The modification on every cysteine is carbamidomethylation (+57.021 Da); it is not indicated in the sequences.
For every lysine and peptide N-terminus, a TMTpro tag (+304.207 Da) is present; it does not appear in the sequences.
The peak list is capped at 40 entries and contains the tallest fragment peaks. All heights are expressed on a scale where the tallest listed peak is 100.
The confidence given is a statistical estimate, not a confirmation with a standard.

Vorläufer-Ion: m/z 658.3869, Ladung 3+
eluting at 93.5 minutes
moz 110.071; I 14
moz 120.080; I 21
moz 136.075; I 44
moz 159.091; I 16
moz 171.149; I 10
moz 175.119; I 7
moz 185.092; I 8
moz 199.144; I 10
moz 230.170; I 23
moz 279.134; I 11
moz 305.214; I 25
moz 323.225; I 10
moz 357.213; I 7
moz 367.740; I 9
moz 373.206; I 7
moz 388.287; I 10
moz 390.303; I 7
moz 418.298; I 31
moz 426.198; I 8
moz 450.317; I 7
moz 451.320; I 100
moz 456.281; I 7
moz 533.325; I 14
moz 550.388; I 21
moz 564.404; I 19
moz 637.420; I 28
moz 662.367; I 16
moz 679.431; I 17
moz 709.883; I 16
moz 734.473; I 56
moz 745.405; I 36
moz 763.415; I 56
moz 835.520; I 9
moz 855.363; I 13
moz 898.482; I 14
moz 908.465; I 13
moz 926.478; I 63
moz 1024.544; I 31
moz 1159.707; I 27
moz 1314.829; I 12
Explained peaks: immonium Y at 136.075 | internal PS at 185.092 | whole tag at 305.214 | y4^2+ at 367.740 | a1 at 390.303 | b1 at 418.298 | y1 at 451.320 | b2 at 533.325 | y2 at 550.388 | y3 at 637.420 | b3 at 662.367 | y4 at 734.473 | b4-18 at 745.405 | b4 at 763.415 | y5 at 835.520 | a5 at 898.482 | b5-18 at 908.465 | b5 at 926.478
Candidate peptides:
- IDETYVLTPSVK [0.99]
Chemical formula: C78[13C]14H151N15[15N]4O27
Matched intensity: 64%
Protein: Midasin (Mdn1, A2ANY6)
Position in protein: 1048-1059
Taxon: Mus musculus
Neutral mass: 1972.139 Da
Residues whose order the peaks leave open: V6-L7

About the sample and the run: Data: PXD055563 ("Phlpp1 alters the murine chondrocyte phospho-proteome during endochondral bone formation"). Sample source (organism): Mus musculus. Recorded for this sample: material: chondrocytes; extract: total protein (unenriched); fraction: 06. Digestion of the proteins employed trypsin. Instrument: Orbitrap Fusion Lumos.